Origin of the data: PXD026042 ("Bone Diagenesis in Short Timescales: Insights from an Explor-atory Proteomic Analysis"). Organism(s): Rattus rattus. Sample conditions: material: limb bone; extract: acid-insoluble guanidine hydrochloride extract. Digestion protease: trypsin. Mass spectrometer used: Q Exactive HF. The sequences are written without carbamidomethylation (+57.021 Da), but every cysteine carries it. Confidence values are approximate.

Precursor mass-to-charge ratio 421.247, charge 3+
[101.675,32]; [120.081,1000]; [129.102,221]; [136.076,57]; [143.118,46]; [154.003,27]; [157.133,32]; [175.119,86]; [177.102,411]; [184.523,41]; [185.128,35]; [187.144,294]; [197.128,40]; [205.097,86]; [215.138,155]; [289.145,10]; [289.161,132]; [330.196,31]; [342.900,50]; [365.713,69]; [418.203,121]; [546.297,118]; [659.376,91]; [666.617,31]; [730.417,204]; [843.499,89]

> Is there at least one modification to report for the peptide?
No modification to report.

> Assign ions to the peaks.
175.119 [y1]; 289.161 [y2]; 418.203 [y3]; 546.297 [y4]; 659.376 [y5]; 330.196 [y5^2]; 730.417 [y6]; 365.713 [y6^2]; 843.499 [y7]; 205.097 [b2]; 177.102 [a2]; 157.133 [int(IA-CO)]; 185.128 [int(IA)]; 187.144 [int(TL-CO)]; 197.128 [int(TL-H2O)]; 215.138 [int(TL)]; 120.081 [imm F]

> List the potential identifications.
GFTLIALKENR
P(correct): 99%

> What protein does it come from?
Spondin-1 (Spon1, P35446, Rattus norvegicus), residues 92 to 102; number of other genes with the same peptide: 1.

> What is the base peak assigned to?
m/z 120.081 is assigned as imm F, that is, the immonium ion of phenylalanine.